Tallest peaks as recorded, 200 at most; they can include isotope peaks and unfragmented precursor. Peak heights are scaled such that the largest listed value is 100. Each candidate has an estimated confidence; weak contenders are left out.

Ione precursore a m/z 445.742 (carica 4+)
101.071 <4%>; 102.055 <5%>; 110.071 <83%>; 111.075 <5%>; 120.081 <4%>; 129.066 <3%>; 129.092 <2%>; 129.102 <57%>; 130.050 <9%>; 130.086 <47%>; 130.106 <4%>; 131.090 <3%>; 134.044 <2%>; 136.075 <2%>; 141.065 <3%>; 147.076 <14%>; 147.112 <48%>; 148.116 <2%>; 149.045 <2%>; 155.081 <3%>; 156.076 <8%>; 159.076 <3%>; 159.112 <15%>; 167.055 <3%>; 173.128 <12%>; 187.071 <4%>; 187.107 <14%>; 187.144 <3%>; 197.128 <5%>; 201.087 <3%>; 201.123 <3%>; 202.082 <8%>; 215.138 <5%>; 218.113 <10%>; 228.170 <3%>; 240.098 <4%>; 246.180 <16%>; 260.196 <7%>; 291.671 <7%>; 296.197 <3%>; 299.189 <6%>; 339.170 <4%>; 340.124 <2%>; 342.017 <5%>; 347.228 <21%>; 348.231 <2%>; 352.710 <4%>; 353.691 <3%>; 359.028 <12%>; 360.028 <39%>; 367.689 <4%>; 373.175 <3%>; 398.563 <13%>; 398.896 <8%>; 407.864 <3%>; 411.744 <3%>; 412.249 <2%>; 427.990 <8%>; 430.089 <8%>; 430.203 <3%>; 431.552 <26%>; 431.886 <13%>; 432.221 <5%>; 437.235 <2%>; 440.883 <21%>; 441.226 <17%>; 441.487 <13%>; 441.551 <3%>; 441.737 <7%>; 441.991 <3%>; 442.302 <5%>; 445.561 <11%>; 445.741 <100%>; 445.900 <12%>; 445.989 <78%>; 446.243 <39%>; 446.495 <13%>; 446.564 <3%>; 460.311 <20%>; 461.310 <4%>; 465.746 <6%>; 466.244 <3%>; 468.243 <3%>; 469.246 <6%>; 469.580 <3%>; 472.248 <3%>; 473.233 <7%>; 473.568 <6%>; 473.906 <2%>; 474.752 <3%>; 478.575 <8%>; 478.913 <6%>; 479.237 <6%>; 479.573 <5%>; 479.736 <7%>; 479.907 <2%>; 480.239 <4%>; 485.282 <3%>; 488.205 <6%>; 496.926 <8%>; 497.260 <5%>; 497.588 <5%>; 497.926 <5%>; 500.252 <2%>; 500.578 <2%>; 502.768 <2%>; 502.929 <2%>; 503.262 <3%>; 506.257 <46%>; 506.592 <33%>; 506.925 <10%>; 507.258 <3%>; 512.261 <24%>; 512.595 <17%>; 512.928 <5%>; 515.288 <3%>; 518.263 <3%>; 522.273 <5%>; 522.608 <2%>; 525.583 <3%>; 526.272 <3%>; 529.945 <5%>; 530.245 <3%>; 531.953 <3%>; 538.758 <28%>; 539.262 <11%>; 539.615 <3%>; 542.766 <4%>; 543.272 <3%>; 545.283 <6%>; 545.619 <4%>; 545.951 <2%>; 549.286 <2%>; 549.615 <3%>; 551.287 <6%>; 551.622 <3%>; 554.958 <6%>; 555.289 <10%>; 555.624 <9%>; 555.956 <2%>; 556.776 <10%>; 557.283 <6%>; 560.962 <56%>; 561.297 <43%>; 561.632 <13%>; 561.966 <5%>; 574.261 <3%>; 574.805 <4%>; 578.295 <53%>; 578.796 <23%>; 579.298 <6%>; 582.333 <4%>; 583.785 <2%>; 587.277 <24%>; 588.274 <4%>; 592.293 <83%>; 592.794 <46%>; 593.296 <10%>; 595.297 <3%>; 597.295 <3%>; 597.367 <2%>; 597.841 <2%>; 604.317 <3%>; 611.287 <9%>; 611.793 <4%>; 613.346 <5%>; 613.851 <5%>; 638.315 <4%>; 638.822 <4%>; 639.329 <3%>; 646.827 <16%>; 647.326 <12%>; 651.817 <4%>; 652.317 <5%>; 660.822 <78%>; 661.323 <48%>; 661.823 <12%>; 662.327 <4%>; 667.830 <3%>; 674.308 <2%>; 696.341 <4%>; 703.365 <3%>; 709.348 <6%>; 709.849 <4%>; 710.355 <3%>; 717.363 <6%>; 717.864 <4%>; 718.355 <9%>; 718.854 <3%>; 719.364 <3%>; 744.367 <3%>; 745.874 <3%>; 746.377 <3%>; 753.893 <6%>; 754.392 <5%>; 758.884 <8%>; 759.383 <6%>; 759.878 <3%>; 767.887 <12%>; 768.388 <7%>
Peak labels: y1 +K = 147.112 | y2 +V = 246.180 | y3 +T = 347.228 | y4 +L = 460.311 | y5 +H = 597.367 | y5^2 = 299.189 | y8^2 +PGA = 411.744 | y11^3 +SQR = 398.563 | y14^3 +RED = 531.953 | y15^3 +S = 560.962 | b2 +VS = 187.107 | b4 +RE = 472.248 | b5 +D = 587.277 | b6 +S = 674.308 | b8^2 +QR = 479.736 | b10^2 +PG = 556.776 | b11^2 +A = 592.293 | b12^2 +H = 660.822 | b12^3 = 440.883 | b13^2 +L = 717.363 | b13^3 = 478.575 | b14^2 +T = 767.887 | b14^3 = 512.261 | b15^3 +V = 545.283 | y1-18 = 129.102 | y1-17 = 130.086 | y2-18 = 228.170 | y4-18 = 442.302 | b11-17^2 = 583.785 | b12-18^2 = 651.817 | b14-18^2 = 758.884 | a2 = 159.112 | precursor-17^4 = 441.487 | precursor^4 = 445.741 | int. GA = 129.066 | int. PG = 155.081 | int. TV-28 = 173.128 | int. LT-28 = 187.144 | int. LT-18 = 197.128 | int. TV = 201.123 | int. LT = 215.138 | int. SRED = 488.205 | immonium Q = 101.071 | immonium E = 102.055 | immonium H = 110.071 | immonium H M+1 = 111.075 | y1-18 M+1 = 130.106 | y1-17 M+1 = 131.090 | y1 M+1 = 148.116 | y3 M+1 = 348.231 | y11^3 M+1 = 398.896 | y8^2 M+1 = 412.249 | precursor-17^4 M+1 = 441.737 | precursor-17^4 M+2 = 441.991 | precursor^4 M+1 = 445.989 | precursor^4 M+2 = 446.243 | precursor^4 M+3 = 446.495 | y4 M+1 = 461.310 | b13^3 M+1 = 478.913 | b8^2 M+1 = 480.239 | b14^3 M+1 = 512.595 | b14^3 M+2 = 512.928 | b15^3 M+1 = 545.619 | b15^3 M+2 = 545.951 | b10^2 M+1 = 557.283 | y15^3 M+1 = 561.297 | y15^3 M+2 = 561.632 | y15^3 M+3 = 561.966 | b11^2 M+1 = 592.794 | b11^2 M+2 = 593.296 | b12-18^2 M+1 = 652.317 | b12^2 M+1 = 661.323 | b12^2 M+2 = 661.823 | b12^2 M+3 = 662.327 | b13^2 M+1 = 717.864 | b14-18^2 M+1 = 759.383 | b14-18^2 M+2 = 759.878 | b14^2 M+1 = 768.388
Candidate: VSREDSQRPGAHLTVK
P(correct): 0.99
Mods: none | Calculated monoisotopic mass: 1778.9387 Da | Bonds covered: 12 of 15 | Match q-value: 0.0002 | Order not shown by the fragments: R3-E4, Q7-R8, P9-G10

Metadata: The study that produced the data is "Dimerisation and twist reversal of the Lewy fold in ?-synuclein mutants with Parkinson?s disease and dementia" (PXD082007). Derived from Homo sapiens. Enzyme: trypsin. Method used for fragmentation: HCD.